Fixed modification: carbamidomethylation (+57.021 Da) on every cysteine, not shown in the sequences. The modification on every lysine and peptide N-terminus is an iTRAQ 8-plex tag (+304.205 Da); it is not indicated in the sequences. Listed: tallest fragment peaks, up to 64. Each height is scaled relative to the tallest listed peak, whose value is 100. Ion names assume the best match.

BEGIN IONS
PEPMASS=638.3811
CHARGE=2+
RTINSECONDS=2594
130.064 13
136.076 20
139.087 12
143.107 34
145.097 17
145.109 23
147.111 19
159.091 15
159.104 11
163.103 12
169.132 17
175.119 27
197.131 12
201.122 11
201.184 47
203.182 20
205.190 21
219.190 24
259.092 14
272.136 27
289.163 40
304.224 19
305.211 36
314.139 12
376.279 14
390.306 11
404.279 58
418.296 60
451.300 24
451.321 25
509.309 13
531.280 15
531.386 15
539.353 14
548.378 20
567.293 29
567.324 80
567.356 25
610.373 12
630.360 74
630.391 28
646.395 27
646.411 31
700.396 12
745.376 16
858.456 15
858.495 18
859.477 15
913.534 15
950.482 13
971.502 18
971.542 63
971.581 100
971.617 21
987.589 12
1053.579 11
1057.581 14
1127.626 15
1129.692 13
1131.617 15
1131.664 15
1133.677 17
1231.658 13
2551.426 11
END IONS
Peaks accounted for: 175.12 -> y1 +R; 289.16 -> y2 +N; 531.28 -> y4 +LE; 630.36 -> y5 +V; 745.38 -> y6 +D; 858.46 -> y7 +I; 418.30 -> b1 +L; 531.39 -> b2 +I; 646.41 -> b3 +D; 987.59 -> b6 +VLE; 272.14 -> y2-NH3; 390.31 -> a1; 305.21 -> intact tag
Assignment: LIDVLENR, very high
Chemical formula: C49[13C]7H98N15[15N]O17
Calculated monoisotopic mass: 1274.7501 Da
Precursor mass error: -1.9 ppm
Share of listed intensity explained: 25%
From protein: RNA helicase (DDX23, A0ABI8AK05)
Taxon: Felis catus
Residues whose order the peaks leave open: L5-E6

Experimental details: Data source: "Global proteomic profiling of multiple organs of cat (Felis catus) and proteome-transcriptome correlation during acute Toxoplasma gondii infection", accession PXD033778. Material from Felis catus was analysed. Conditions of this sample: time: 7 days post-infection. Enzyme used for proteolysis: trypsin. MS instrument: TripleTOF 5600.